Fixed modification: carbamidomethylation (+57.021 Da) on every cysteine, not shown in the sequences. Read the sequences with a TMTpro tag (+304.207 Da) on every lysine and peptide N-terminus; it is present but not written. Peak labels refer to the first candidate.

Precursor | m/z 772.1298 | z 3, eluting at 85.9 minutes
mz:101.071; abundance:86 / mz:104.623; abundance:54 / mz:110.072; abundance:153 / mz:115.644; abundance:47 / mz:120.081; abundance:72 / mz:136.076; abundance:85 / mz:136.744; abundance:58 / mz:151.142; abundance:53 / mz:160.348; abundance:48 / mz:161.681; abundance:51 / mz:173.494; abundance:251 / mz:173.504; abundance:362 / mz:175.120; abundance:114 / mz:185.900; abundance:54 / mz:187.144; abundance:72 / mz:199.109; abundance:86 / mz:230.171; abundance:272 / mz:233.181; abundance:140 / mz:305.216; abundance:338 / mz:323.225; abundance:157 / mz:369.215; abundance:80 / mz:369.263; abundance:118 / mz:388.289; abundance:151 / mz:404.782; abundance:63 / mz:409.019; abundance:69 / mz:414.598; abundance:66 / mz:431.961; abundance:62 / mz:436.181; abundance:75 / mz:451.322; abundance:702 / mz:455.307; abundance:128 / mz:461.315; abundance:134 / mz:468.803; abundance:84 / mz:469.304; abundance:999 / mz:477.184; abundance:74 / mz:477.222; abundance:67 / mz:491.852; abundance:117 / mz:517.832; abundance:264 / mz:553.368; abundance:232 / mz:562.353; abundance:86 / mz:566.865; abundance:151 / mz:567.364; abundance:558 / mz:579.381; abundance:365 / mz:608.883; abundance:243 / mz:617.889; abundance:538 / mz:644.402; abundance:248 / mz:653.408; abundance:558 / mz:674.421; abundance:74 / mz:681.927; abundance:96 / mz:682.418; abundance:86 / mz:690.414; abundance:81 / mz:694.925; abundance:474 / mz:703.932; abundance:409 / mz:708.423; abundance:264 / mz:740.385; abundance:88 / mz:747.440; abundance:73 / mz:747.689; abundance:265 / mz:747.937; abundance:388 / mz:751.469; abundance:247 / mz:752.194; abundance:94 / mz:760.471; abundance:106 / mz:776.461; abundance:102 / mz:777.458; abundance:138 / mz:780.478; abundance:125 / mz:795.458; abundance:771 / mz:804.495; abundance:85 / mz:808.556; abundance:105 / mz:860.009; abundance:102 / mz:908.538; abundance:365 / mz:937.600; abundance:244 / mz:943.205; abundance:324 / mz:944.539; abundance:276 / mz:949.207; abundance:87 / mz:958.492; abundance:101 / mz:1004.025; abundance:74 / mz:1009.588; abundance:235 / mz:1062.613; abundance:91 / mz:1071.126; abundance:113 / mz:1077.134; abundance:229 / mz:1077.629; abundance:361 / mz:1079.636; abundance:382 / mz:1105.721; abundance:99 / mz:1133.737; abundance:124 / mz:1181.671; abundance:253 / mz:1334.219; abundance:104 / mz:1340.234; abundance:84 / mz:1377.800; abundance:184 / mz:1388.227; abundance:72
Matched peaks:
y1: 451.322
y2: 579.381
y3: 708.423
y4: 795.458
y5: 908.538
y6: 1009.588
y8: 1181.671
y10: 1377.800
b1^2: 369.263
b2: 808.556
b2^2: 404.782
b3: 937.600
b3^2: 469.304
b4^2: 517.832
b5^2: 567.364
b6^2: 617.889
b7^2: 653.408
b8^2: 703.932
b9^2: 760.471
y2-NH3: 562.353
y3-H2O: 690.414
y7-H2O: 1062.613
b6-H2O^2: 608.883
b7-H2O^2: 644.402
b8-H2O^2: 694.925
b9-H2O^2: 751.469
internal PVTA: 369.215
imm. Q: 101.071
whole tag: 305.216
Sequences that fit:
1. KAEPVTATLSEQK: 0.99
Modified residues: only the fixed ones; Mass error: -2.1 ppm; Bonds covered: 12 of 12; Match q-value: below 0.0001; Protein match: Alpha/beta-tubulin-N-acetyltransferase 9 (Nat9, Q3UG98); Residues: 202-214; Measured neutral mass: 2313.368 Da; Stretches of unproven order: none

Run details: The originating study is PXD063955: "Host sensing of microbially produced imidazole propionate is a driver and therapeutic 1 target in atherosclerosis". Taxon: Mus musculus. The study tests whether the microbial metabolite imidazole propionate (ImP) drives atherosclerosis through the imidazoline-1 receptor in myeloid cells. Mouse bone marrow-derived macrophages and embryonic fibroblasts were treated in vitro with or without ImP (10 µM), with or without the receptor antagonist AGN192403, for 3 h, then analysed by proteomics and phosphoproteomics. Digested with trypsin. Data were collected with HCD fragmentation on Orbitrap Fusion.